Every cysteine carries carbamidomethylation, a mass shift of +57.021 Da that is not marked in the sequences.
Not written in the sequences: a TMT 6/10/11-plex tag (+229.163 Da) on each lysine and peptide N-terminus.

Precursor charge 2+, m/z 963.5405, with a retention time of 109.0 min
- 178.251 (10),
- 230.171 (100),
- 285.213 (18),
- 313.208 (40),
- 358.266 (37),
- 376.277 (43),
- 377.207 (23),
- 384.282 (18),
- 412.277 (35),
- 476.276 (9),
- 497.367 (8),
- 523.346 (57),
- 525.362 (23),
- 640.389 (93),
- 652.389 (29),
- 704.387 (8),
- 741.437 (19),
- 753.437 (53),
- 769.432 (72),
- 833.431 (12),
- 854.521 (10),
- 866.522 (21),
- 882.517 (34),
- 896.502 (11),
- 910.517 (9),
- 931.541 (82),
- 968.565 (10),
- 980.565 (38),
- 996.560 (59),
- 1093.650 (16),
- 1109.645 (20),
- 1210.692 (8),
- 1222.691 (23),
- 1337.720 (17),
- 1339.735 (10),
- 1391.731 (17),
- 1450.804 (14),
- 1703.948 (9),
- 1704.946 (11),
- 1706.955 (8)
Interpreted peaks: 230.171 [intact tag] | 640.389 [b4-CH4SO] | 931.541 [p-CH4SO++] | 769.432 [b5-CH4SO] | 996.560 [b7-CH4SO] | 523.346 [y2] | 753.437 [y4] | 376.277 [y1] | 980.565 [y6] | 358.266 [y1-H2O] | 412.277 [b2-CH4SO] | 882.517 [b6-CH4SO] | 652.389 [y3] | 1222.691 [y8] | 525.362 [b3-CH4SO] | 377.207 [b1] | 866.522 [y5] | 1109.645 [b8-CH4SO] | 1337.720 [y9] | 1093.650 [y7] | 1450.804 [y10] | 833.431 [b5] | 1339.735 [b10-CH4SO] | 476.276 [b2] | 704.387 [b4] | 1210.692 [b9-CH4SO]
Top hit: M(ox)VLDEINITEFK
Est. probability: 99%
Lower-ranked matches: none
Modified residues: oxidation on M1
Elemental formula: C81[13C]8H146N16[15N]2O26S
Bond coverage: 11 of 11
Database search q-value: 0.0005
Protein match: Band 7 protein (Dhaf_0815, B8FWZ2)
Protein positions: 172-183
Organism: Desulfitobacterium hafniense
Precursor neutral mass: 1925.066 Da
Order not shown by the fragments: none

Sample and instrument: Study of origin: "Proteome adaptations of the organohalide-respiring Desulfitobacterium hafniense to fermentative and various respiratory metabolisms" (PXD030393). The sample was obtained from Desulfitobacterium hafniense DCB-2. Digestion enzyme: trypsin. Acquisition details: instrument Orbitrap Fusion Lumos, fragmentation HCD.